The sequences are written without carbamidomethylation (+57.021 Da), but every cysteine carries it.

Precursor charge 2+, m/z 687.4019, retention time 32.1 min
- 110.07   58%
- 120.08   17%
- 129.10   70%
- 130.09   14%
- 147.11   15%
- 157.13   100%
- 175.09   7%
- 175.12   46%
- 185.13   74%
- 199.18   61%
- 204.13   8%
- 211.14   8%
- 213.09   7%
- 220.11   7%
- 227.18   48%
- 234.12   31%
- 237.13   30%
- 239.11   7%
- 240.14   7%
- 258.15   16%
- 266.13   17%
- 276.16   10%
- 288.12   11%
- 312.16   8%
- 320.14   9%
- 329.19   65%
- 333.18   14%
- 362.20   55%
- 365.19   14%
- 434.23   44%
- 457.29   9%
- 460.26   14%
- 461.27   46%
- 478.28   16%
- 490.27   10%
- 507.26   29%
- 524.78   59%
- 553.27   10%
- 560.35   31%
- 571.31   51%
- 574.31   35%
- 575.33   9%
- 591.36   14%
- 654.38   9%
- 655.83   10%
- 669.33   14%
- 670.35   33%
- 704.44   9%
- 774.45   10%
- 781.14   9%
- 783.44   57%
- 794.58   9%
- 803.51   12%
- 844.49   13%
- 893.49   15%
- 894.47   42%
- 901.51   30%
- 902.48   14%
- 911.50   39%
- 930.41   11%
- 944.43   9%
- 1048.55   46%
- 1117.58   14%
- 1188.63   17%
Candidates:
  LIVHQIVHTGEK	99%
Modifications: none
Chemical formula: C62H104N18O17
Theoretical neutral mass: 1372.7827 Da
Matched intensity: 47%
Backbone bonds with an ion: 10 of 11
Source protein: Endothelial zinc finger protein induced by tumor necrosis factor alpha (ZNF71, Q9NQZ8)
Protein positions: 397-408
Peaks accounted for:
ion	m/z
y1-H2O	129.10
a2	199.18
y9²⁺	524.78
H immonium	110.07
y7	783.44
b2	227.18
y9	1048.55
y4	434.23
y8-NH3	894.47
y8	911.50
y10²⁺	574.31
y6	670.35
y2-H2O	258.15
IVHQ internal	478.28
y1	147.11
y8-H2O	893.49
y3	333.18
VHQ internal	365.19
y1-NH3	130.09
b5	591.36
b7	803.51
TGE internal	288.12
y2	276.16
y5-H2O	553.27
b6	704.44

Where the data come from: Sample species: Homo sapiens. Fragmentation was done with HCD.